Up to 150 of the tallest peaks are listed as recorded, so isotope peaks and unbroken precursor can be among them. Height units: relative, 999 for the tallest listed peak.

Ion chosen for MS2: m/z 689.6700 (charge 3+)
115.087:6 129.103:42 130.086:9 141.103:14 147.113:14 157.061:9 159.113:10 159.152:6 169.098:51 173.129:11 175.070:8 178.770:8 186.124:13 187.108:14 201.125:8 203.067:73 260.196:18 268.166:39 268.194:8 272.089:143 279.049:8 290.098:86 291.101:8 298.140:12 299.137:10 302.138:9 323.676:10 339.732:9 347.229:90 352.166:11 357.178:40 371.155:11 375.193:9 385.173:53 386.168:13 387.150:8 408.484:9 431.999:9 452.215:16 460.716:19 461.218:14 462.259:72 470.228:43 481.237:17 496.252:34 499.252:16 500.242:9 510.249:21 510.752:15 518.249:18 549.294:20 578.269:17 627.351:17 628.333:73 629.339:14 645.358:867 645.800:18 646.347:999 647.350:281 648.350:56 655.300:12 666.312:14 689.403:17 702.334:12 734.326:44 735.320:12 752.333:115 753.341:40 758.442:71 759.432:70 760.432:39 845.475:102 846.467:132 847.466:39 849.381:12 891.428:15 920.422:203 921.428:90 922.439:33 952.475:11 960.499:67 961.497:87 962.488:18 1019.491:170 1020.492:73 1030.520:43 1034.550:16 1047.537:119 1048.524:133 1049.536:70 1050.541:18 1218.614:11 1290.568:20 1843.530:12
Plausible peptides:
1) AGPSQHSSPAVSDSLPSN(deam)SLK (prob. 99%)
Modifications: deamidation on N18
Formula: C86H139N25O34
Precursor mass error: -1.7 ppm
Explained intensity: 69%
Protein's organism: Homo sapiens
Neutral mass: 2065.988 Da
Peak assignments:
ion	m/z
y6	646.347
y6 isotope	647.350
b10	920.422
b11	1019.491
SDS-H2O internal	272.089
y10	1048.524
y8	846.467
b8	752.333
y3	347.229
b10 isotope	921.428
y9	961.497
SDS internal	290.098
y6-H2O	628.333
b11 isotope	1020.492
SD internal	203.067
y4	462.259
y10 isotope	1049.536
y7	759.432
y6 2nd isotope	648.350
PA internal	169.098
b8-H2O	734.326
PAVSD internal	470.228
y10-H2O	1030.520
y1-H2O	129.103
b8 isotope	753.341
PAV internal	268.166
y7 isotope	760.432
y8 isotope	847.466
b10 2nd isotope	922.439
b11++	510.249
y5	549.294
b14-H2O	1290.568
b10++	460.716
y10 2nd isotope	1050.541
b14-H2O++	645.800
y2	260.196
b6	578.269
y9++	481.237
b11++ isotope	510.752
y1	147.113
VS internal	187.108
PA-CO internal	141.103
b10++ isotope	461.218
y6-H2O isotope	629.339
b9	849.381
b8-NH3	735.320
b15-H2O++	702.334
y12	1218.614
SL-CO internal	173.129
y6++	323.676
VS-CO internal	159.113
SS-H2O internal	157.061
y1-NH3	130.086
VSD internal	302.138
SL internal	201.125
PSN(deam)S internal	387.150
SS internal	175.070
SDS internal isotope	291.101

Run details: In terms of species, the sample is from Homo sapiens. The proteins underwent trypsin digestion. Precursor fragmentation: HCD.